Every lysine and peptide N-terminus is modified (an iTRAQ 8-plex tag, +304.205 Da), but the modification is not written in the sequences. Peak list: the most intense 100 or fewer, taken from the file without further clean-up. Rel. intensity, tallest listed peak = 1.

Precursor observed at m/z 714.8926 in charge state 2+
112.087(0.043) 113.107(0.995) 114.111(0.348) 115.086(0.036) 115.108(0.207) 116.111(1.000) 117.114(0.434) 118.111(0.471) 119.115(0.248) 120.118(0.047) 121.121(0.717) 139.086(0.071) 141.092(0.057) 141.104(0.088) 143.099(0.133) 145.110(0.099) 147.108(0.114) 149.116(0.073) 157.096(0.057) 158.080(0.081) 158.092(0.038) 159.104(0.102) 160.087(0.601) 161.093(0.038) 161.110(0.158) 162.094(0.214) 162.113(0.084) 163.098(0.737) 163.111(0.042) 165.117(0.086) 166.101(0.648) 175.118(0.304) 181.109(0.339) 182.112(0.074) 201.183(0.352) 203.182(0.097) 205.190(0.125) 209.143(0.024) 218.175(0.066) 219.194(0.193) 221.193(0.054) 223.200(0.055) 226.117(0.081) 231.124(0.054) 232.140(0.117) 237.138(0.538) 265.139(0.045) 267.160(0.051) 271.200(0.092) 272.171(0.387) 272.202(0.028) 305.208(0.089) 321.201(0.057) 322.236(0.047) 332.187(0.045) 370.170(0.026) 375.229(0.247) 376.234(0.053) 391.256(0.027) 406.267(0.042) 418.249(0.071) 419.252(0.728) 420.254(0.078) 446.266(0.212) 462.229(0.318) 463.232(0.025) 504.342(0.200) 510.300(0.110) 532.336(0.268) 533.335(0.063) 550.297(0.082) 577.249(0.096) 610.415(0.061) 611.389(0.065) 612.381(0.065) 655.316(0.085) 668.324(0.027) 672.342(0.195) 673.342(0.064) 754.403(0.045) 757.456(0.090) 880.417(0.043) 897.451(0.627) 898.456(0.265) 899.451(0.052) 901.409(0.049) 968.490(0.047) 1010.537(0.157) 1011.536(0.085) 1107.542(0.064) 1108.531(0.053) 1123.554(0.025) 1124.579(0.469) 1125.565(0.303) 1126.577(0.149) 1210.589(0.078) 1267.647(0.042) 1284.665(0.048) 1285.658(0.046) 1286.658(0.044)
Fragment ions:
R-NH3 immonium	112.087
tag reporter	113.107
tag reporter	114.111
tag reporter	115.108
tag reporter	116.111
tag reporter	117.114
tag reporter	118.111
tag reporter	119.115
tag reporter	120.118
tag reporter	121.121
y1-NH3	158.092
y1	175.118
internal PQSG	370.170
a1	391.256
b1	419.252
b1 isotope	420.254
a2	504.342
b2	532.336
b2 isotope	533.335
b3-H2O	611.389
y6-NH3	655.316
y6	672.342
y6 isotope	673.342
b4	757.456
y8-NH3	880.417
y8	897.451
y8 isotope	898.456
y9	1010.537
y9 isotope	1011.536
Best candidate: NLPQPQSGQR
Probability correct: 95%
Formula: C53[13C]7H101N20[15N]O19
Share of listed intensity explained: 46%
Bond coverage: 4 of 9
Neutral mass: 1427.771 Da
Stretches of unproven order: P3-Q4, P5-Q9

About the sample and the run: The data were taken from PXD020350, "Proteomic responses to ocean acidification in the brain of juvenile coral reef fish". Derived from Acanthochromis polyacanthus. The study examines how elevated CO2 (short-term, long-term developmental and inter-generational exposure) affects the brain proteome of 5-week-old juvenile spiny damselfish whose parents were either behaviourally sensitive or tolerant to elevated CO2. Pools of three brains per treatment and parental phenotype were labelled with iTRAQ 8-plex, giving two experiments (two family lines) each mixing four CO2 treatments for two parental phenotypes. For digestion, trypsin was used. Recorded on Q Exactive HF.